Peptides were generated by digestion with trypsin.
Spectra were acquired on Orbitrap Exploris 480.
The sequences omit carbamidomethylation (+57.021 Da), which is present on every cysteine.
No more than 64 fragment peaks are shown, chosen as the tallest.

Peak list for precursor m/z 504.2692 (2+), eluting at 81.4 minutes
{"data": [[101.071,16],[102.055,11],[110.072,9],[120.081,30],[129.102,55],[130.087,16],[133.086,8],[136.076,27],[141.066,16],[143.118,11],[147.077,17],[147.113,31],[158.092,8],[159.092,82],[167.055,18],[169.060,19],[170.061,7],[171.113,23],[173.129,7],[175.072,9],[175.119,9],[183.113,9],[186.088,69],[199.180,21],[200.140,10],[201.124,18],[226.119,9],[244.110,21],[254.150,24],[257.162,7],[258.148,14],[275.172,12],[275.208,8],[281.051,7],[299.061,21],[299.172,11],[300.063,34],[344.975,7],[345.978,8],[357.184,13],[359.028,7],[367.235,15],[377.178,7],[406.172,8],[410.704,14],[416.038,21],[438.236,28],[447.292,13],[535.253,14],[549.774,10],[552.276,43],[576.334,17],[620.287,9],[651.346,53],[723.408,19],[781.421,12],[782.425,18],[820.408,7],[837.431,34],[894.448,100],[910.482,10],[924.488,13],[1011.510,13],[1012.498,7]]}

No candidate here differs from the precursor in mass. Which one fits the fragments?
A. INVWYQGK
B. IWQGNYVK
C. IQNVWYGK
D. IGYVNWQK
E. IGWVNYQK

E fits best.

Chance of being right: 99%
Identified fragments:
m/z 147.113: y1
m/z 275.172: y2
m/z 438.236: y3
m/z 552.276: y4
m/z 651.346: y5
m/z 837.431: y6
m/z 894.448: y7
m/z 171.113: b2
m/z 129.102: y1-H2O
m/z 130.087: y1-NH3
m/z 257.162: y2-H2O
m/z 258.148: y2-NH3
m/z 535.253: y4-NH3
m/z 820.408: y6-NH3
m/z 410.704: y6-NH3(2+)
m/z 143.118: a2
m/z 244.110: int GW
m/z 406.172: int NYQ
m/z 101.071: immonium Q
m/z 136.076: immonium Y
m/z 159.092: immonium W